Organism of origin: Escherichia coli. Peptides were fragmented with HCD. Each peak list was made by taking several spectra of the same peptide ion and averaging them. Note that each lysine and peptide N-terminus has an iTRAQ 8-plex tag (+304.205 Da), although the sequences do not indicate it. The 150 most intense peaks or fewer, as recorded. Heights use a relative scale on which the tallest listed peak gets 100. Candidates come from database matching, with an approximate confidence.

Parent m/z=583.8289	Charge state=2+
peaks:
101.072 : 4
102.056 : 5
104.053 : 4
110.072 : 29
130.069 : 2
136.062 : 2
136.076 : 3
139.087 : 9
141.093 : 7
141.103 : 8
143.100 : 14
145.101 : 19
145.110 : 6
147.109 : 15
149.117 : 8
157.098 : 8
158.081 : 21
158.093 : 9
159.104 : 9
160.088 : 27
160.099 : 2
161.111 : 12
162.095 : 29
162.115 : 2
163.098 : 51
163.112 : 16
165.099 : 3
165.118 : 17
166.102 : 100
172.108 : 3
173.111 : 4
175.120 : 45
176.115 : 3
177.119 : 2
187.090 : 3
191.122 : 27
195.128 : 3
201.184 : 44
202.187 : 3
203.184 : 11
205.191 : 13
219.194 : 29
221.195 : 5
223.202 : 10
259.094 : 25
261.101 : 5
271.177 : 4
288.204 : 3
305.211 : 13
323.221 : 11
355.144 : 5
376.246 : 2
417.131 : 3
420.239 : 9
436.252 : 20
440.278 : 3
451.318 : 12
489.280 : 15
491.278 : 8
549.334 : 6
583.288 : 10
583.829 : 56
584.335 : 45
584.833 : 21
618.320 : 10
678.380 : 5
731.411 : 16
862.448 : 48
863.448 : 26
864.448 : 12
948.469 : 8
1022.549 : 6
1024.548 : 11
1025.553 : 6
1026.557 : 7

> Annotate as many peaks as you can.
[(102.056, "E immonium"), (104.053, "M immonium"), (158.093, "y1-17"), (175.120, "y1"), (271.177, "y2-17"), (288.204, "y2"), (305.211, "cleaved tag"), (436.252, "b1"), (489.280, "y4"), (549.334, "b2"), (583.829, "precursor^2"), (584.335, "precursor^2+i"), (584.833, "precursor^2+2i"), (618.320, "y5"), (678.380, "b3"), (731.411, "y6")]

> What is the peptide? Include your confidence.
* MIESNLR (prob. 99%)

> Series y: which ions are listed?
y1, y2, y4, y5 and y6.

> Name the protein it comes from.
RNA polymerase sigma factor RpoS (rpoS, P13445), residues 94 to 100.

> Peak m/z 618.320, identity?
The peak at m/z 618.320 is y5: the last 5 residues (ESNLR), charge 1+.

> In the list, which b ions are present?
b1, b2 and b3.